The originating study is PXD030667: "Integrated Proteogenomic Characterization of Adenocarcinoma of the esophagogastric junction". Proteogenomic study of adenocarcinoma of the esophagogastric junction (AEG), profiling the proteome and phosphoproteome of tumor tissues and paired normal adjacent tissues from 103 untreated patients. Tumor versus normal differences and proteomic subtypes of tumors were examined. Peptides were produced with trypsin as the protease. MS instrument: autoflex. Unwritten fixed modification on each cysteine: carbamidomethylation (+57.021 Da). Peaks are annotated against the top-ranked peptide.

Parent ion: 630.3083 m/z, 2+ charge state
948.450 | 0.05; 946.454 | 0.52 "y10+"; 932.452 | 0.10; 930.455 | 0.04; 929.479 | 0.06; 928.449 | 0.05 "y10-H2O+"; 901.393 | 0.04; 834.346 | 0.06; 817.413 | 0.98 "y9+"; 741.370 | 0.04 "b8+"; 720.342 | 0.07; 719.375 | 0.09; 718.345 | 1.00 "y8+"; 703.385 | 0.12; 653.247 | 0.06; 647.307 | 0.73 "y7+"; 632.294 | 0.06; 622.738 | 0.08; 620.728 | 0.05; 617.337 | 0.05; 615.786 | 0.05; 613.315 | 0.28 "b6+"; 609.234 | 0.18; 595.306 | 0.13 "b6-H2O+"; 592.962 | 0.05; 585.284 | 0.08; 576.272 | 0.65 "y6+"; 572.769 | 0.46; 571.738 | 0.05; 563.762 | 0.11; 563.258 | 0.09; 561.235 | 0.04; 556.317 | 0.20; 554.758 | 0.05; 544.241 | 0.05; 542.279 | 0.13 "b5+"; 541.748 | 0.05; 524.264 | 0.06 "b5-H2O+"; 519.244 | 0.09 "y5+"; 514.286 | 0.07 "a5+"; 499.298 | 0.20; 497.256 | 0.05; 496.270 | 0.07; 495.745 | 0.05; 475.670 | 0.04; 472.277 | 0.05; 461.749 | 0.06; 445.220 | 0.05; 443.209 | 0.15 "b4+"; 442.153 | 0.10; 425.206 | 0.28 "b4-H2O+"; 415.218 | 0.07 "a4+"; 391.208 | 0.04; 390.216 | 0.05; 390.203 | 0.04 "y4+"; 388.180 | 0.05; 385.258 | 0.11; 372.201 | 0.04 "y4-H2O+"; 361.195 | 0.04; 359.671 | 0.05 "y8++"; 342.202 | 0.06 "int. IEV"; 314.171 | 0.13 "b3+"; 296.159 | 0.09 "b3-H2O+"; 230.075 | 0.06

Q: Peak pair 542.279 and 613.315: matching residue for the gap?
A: A residue mass of 71.037, that of alanine (A), matches the observed gap of 71.036.

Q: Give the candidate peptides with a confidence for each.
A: EAIEVAAGESAGR (99%)

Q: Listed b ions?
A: b3, b4, b5, b6 and b8.

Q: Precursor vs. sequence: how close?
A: -10.5 ppm, based on a calculated m/z of 630.3149.

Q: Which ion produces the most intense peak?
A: m/z 718.345 is y8+: the last 8 residues (AAGESAGR), charge 1+.

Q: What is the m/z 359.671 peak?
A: The identity of the m/z 359.671 peak is y8++: the last 8 residues (AAGESAGR), charge 2+.